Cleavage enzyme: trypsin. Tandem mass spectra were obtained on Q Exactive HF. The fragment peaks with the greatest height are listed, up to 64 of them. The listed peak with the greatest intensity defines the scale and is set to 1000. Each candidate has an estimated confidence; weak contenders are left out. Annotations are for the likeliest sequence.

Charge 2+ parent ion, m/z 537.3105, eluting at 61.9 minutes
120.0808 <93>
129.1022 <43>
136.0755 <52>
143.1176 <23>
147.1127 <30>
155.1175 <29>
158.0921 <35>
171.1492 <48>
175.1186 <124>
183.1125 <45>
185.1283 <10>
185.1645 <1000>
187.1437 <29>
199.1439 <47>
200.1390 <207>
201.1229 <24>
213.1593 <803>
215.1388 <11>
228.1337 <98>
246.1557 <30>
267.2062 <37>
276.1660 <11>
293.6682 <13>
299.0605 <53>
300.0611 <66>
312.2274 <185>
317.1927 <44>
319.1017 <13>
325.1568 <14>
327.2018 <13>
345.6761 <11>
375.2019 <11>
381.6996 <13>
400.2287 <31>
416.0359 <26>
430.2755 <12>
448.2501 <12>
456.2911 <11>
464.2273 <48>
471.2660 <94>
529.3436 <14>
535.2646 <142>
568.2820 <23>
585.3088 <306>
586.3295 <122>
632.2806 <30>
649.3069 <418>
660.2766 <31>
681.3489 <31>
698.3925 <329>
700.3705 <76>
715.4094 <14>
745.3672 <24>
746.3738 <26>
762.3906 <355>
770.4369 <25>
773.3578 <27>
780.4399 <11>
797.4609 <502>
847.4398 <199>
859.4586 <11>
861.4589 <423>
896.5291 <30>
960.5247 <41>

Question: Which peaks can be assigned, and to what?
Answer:
175.1186  y(1)+ +R
246.1557  y(2)+ +A
317.1927  y(3)+ +A
464.2273  y(4)+ +M[Oxidation]
535.2646  y(5)+ +A
649.3069  y(6)+ +N
325.1568  y(6)++
762.3906  y(7)+ +L
381.6996  y(7)++
861.4589  y(8)+ +V
960.5247  y(9)+ +V
213.1593  b(2)+ +LV
312.2274  b(3)+ +V
158.0921  y(1)-NH3+
400.2287  y(4)-CH4SO+
471.2660  y(5)-CH4SO+
585.3088  y(6)-CH4SO+
632.2806  y(6)-NH3+
698.3925  y(7)-CH4SO+
745.3672  y(7)-NH3+
797.4609  y(8)-CH4SO+
896.5291  y(9)-CH4SO+
185.1645  a(2)+
171.1492  internal-VV-CO
199.1439  internal-VV
200.1390  internal-LN-CO
228.1337  internal-LN
327.2018  internal-VLN

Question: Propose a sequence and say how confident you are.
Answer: LVVLNAM[Oxidation]AAR (confident, 99%)

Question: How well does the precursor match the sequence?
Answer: The theoretical m/z is 537.3104, which gives an error of +0.1 ppm.

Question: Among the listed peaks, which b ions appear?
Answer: b2 and b3.

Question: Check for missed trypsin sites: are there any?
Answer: No, none.